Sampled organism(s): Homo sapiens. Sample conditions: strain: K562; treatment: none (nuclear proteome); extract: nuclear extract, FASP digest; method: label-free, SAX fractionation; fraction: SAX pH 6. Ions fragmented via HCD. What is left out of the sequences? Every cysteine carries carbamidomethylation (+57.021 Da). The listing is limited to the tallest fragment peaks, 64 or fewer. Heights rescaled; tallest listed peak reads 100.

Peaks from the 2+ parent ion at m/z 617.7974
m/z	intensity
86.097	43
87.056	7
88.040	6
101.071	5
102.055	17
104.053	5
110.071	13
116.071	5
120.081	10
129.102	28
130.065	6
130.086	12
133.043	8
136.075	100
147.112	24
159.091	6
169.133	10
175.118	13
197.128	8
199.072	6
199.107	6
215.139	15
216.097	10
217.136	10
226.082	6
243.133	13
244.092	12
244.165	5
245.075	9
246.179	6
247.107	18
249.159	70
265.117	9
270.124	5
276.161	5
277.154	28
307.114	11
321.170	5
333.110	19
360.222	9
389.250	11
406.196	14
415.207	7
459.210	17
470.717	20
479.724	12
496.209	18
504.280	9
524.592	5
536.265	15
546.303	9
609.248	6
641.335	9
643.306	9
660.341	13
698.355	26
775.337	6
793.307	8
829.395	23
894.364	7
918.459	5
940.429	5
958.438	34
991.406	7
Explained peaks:
175.118: y1
389.250: y3
504.280: y4
641.335: y5
321.170: y5^2+
698.355: y6
829.395: y7
958.438: y8
479.724: y8^2+
536.265: y9^2+
277.154: b2
406.196: b3
940.429: y8-18
470.717: y8-18^2+
249.159: a2
197.128: internal IT-18
215.139: internal IT
243.133: internal LE
86.097: immonium L/I
88.040: immonium D
102.055: immonium E
104.053: immonium M
110.071: immonium H
136.075: immonium Y
Top hit: YLEMGHDITR
Confidence: almost certain
PTMs: none
Monoisotopic mass: 1233.5812 Da
Share of listed intensity explained: 57%
Bond coverage: 8 of 9
Source protein: DNA-directed RNA polymerase II subunit RPB1 (POLR2A, P24928)
Protein positions: 657-666
Observed mass: 1233.580 Da
Residues the ladder does not order: I8-T9